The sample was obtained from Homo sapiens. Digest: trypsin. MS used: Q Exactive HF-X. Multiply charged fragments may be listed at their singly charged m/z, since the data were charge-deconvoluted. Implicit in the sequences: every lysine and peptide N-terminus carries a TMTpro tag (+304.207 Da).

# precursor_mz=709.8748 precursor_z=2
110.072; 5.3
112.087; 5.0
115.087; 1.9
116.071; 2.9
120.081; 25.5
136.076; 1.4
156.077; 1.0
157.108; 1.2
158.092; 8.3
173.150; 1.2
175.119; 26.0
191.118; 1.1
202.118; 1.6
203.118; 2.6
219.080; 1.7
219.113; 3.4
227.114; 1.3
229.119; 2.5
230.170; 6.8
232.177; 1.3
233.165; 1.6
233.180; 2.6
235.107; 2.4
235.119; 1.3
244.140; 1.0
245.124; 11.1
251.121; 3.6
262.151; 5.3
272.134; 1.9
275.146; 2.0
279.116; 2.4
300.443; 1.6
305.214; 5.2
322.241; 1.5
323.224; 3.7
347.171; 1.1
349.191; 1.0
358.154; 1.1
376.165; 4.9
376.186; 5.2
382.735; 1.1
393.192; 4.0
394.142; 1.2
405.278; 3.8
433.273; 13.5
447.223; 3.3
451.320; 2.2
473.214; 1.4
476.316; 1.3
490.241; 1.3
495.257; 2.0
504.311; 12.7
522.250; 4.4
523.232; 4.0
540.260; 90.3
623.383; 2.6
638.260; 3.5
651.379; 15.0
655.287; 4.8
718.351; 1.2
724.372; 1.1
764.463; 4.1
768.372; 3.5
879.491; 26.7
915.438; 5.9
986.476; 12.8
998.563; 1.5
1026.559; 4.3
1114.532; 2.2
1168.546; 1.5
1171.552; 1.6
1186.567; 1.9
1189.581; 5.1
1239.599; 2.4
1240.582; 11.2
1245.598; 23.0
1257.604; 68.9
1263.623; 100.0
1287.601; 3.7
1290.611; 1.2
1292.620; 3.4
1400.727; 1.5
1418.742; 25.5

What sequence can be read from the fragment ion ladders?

The precursor m/z of 709.8748 at charge 2+ translates to a neutral mass of 1417.735 Da.

Starting from water plus a proton (19.018), the y series reads from the C-terminus:
y1 175.119: +156.101 = R
y2 262.151: +87.032 = S
y3 393.192: +131.041 = M
y4 540.260: +147.068 = F
y5 655.287: +115.027 = D
y6 768.372: +113.085 = L/I
y7 915.438: +147.066 = F
y8 986.476: +71.038 = A
From the last y ion to the whole peptide (MH+): 432.27 = Q with the terminal +304.21

Stepping through the b ions from the N-terminus, beginning from a proton (1.007):
b1 433.273: +432.266 = Q with the terminal +304.21
b2 504.311: +71.038 = A
b3 651.379: +147.068 = F
b4 764.463: +113.084 = L/I
b5 879.491: +115.028 = D
b6 1026.559: +147.068 = F
Subtract the last b ion from the whole peptide (MH+, less water): 374.17 = an unresolved gap

Calculated mass 1417.735 Da; matched peptide QAFIDFMSR. Note that the steps do not separate L from I.

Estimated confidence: very strong
Fragment annotation:
- immonium R-17, 112.09
- immonium F, 120.08
- y1-18, 157.11
- y1-17, 158.09
- y1, 175.12
- internal AF-28, 191.12
- internal MS, 219.08
- internal AF, 219.11
- internal ID, 229.12
- y2-18, 244.14
- y2-17, 245.12
- internal FM-28, 251.12
- y2, 262.15
- internal FM, 279.12
- intact tag, 305.21
- y3-17, 376.17
- internal FID, 376.19
- y3, 393.19
- internal DFM, 394.14
- a1, 405.28
- b1, 433.27
- internal AFID, 447.22
- a2, 476.32
- b2, 504.31
- y4-18, 522.25
- y4-17, 523.23
- y4, 540.26
- a3, 623.38
- y5-17, 638.26
- b3, 651.38
- y5, 655.29
- b4, 764.46
- y6, 768.37
- b5, 879.49
- y7, 915.44
- y8, 986.48
- a6, 998.56
- b6, 1026.56
- precursor, 1418.74